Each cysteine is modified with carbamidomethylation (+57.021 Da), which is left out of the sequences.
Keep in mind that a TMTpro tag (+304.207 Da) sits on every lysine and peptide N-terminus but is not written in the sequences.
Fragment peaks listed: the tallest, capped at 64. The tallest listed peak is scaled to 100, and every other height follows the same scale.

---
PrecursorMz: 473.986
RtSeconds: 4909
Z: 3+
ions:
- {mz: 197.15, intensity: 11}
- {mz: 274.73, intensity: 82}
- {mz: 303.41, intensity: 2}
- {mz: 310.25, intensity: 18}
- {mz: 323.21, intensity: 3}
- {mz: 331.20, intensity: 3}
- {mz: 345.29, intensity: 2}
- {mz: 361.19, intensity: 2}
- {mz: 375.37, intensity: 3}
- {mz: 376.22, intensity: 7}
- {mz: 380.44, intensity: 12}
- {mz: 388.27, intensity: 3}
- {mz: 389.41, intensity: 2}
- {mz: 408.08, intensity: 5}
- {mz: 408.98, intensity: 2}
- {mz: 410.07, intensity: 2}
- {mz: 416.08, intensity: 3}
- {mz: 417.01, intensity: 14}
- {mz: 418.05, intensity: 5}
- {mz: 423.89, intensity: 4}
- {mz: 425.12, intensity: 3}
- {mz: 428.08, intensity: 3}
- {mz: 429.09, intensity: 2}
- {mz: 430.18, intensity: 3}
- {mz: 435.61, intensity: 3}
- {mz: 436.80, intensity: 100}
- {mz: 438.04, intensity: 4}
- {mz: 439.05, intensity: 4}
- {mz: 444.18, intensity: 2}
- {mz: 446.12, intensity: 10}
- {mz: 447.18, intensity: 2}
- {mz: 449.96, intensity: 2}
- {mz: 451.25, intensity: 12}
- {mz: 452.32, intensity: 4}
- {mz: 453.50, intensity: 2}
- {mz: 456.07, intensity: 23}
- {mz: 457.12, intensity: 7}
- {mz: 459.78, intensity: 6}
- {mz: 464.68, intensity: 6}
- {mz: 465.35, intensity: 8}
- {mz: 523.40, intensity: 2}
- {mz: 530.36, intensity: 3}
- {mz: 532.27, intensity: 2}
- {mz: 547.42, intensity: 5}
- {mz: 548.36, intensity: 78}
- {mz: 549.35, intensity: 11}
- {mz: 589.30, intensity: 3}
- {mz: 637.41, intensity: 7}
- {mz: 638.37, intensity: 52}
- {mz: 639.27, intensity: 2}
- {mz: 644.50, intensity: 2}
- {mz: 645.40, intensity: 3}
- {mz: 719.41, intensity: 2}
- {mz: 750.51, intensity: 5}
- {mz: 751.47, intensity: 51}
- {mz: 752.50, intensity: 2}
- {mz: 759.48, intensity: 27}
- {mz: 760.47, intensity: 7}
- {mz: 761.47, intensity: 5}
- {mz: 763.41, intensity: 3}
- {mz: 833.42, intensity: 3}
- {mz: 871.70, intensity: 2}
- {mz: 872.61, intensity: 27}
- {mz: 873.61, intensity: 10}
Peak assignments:
y1 451.25
y2 548.36
y2^2+ 274.73
b4 759.48
b4^2+ 380.44
b5 872.61
b5^2+ 436.80
y2-H2O 530.36
y1 isotope 452.32
y2 isotope 549.35
b4 isotope 760.47
b5 isotope 873.61
Sequences that fit: {"IIDLLPK": "more likely than not, 80%", "LLDLLPK": "less likely, 20%"}
The sequence fits with Ile and with Leu.

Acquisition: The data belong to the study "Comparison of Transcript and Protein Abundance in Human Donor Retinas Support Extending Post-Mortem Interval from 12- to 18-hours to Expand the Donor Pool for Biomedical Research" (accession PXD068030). Derived from Homo sapiens. Protease used: trypsin. Run on Orbitrap Eclipse, fragmented with CID. Fragment tolerance: 0.5 m/z.